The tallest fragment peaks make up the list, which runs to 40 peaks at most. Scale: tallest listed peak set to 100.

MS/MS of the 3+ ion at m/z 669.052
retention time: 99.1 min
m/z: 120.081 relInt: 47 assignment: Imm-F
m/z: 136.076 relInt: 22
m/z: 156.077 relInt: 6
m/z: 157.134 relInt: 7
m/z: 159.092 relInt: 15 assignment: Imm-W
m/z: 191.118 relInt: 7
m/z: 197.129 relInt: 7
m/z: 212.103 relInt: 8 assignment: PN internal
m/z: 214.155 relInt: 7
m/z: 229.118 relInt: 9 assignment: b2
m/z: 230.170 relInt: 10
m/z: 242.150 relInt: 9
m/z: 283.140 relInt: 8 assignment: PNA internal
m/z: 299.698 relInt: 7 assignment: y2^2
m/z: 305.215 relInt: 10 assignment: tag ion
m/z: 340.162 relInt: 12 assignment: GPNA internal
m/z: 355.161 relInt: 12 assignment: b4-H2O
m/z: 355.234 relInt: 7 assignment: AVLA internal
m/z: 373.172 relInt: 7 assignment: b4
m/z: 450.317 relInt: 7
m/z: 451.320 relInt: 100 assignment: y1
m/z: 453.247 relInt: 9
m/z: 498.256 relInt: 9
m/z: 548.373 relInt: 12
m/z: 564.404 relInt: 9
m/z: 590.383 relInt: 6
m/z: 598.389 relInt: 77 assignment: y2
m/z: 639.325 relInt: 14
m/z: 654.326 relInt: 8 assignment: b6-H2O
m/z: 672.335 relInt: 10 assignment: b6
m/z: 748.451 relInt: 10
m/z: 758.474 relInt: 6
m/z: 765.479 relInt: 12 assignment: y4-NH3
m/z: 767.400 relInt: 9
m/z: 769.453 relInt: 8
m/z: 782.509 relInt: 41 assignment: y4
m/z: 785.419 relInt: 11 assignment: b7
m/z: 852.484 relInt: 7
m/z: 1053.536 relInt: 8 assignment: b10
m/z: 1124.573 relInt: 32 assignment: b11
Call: LDGSIWLGPNAVLAFK[+304.2071] [confident]
Intensity explained: 71%
Bonds covered: 9 of 15
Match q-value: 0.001
Protein match: L-2-hydroxyglutarate dehydrogenase, mitochondrial (L2hgdh, D3ZVS2)
Protein positions: 319-334
Observed mass: 2004.134 Da

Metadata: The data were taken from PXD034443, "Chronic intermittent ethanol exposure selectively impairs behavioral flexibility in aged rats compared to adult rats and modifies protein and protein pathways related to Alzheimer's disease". In terms of species, the sample is from Rattus norvegicus. Sample conditions: material: hippocampus; time: young adult (8 weeks old at start); tmt mix: ethanol gavage and water gavage rats; fraction: 13. The peptides result from digestion with trypsin. Instrument = Q Exactive HF.